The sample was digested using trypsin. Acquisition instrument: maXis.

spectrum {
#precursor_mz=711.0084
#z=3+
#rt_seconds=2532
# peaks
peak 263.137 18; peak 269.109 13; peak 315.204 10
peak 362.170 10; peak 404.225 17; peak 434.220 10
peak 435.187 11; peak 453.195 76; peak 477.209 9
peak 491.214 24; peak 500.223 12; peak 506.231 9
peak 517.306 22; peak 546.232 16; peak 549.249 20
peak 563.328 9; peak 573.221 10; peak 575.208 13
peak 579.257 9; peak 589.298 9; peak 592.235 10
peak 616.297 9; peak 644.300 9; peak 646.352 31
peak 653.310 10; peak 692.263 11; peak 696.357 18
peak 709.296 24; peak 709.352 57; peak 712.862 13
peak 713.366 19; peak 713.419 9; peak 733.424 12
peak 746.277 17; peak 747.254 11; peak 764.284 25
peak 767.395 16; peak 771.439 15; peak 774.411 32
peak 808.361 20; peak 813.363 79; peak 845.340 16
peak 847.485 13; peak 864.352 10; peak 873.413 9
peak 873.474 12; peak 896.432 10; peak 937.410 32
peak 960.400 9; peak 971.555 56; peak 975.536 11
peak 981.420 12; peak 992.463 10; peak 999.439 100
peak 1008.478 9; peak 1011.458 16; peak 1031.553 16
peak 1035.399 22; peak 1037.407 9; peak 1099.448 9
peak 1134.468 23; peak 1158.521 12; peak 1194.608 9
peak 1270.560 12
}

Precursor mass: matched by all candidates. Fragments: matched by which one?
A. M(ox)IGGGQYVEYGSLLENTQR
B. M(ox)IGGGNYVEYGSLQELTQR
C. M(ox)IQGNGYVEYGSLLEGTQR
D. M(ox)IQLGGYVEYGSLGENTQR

The peptide is M(ox)IGGGNYVEYGSLQELTQR (B). Matching b and y ions: 2 for A, 10 for B, 1 for C and 1 for D.

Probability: 99%
Peak assignments: 404.225 -> y3; 517.306 -> y4; 546.232 -> b6; 589.298 -> y10-NH3 2+; 646.352 -> y5; 692.263 -> b7-NH3; 709.296 -> b7; 774.411 -> y6; 808.361 -> b8; 873.413 -> b9-CH4SO; 937.410 -> b9; 1031.553 -> y9; 1194.608 -> y10